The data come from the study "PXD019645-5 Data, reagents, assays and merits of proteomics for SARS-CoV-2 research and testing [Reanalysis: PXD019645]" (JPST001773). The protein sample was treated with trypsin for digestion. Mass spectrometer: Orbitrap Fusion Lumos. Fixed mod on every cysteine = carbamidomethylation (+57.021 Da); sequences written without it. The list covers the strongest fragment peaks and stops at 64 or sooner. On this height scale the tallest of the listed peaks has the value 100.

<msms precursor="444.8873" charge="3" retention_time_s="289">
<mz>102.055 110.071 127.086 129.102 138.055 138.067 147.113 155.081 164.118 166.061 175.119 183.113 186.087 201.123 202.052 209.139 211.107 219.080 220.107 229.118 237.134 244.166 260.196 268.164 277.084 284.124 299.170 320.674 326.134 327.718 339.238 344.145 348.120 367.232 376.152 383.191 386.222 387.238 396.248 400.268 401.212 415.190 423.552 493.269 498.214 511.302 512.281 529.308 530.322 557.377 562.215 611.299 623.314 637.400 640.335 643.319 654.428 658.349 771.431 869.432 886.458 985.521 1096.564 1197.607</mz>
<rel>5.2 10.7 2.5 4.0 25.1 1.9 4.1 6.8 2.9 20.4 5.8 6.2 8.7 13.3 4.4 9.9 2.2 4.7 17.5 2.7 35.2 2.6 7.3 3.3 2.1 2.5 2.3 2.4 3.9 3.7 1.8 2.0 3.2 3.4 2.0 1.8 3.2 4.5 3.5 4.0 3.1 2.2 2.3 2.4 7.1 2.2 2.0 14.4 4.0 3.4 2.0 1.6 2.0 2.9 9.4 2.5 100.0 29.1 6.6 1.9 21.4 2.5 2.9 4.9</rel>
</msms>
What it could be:
- AM[+15.9949]EVDIEERPK, high
Formula: C55H93N15O21S | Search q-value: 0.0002 | Precursor neutral mass: 1331.640 Da
Peaks accounted for:
147.113	y1
244.166	y2
400.268	y3
529.308	y4
658.349	y5
771.431	y6
386.222	y6^2
886.458	y7
985.521	y8
493.269	y8^2
219.080	b2
348.120	b3
562.215	b5
129.102	y1-H2O
511.302	y4-H2O
512.281	y4-NH3
640.335	y5-H2O
320.674	y5-H2O^2
869.432	y7-NH3
1096.564	y9-H2O
1197.607	y10-CH4SO
155.081	b2-CH4SO
284.124	b3-CH4SO
383.191	b4-CH4SO
498.214	b5-CH4SO
611.299	b6-CH4SO
423.552	p-CH4SO^3
326.134	EVD-H2O internal
344.145	EVD internal
376.152	M[+15.9949]EV internal
415.190	EER internal
102.055	imm E